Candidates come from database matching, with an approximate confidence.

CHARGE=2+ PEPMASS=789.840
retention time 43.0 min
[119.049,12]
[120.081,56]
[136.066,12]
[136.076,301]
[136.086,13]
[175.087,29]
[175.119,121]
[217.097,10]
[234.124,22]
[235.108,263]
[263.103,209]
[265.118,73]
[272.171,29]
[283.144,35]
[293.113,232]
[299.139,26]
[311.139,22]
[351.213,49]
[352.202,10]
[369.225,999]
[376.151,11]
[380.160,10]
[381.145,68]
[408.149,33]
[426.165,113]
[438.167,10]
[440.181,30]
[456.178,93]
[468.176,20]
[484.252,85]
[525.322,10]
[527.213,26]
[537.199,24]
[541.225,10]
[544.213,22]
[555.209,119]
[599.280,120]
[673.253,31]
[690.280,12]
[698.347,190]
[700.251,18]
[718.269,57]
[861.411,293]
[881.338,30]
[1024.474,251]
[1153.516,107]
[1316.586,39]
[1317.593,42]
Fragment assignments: 369.225: y3, 136.076: Y immonium, 861.411: y7, 235.108: a2, 1024.474: y8, 293.113: int(YE), 263.103: b2, 698.347: y6, 175.119: y1, 599.280: y5, 555.209: b4, 426.165: b3, 1153.516: y9, 456.178: int(YEY), 484.252: y4, 265.118: int(YE-CO), 718.269: b5, 120.081: F immonium, 351.213: y3-H2O, 1317.593: y10 13C, 1316.586: y10, 283.144: int(FY-CO), 440.181: int(FYE), 881.338: b6, 272.171: y2, 527.213: a4, 537.199: b4-H2O, 311.139: int(FY), 690.280: a5, 352.202: y3-NH3, 438.167: int(YEY-H2O)
Putative peptide: N[Deamidated]FYEYYVDDPPR
Confidence: 0.99
Alternatives: none
Mods: deamidation on N1; Backbone bonds with an ion: 10 of 11; Species: Homo sapiens; Observed mass: 1577.665 Da

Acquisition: Species: Homo sapiens. Ions fragmented via HCD.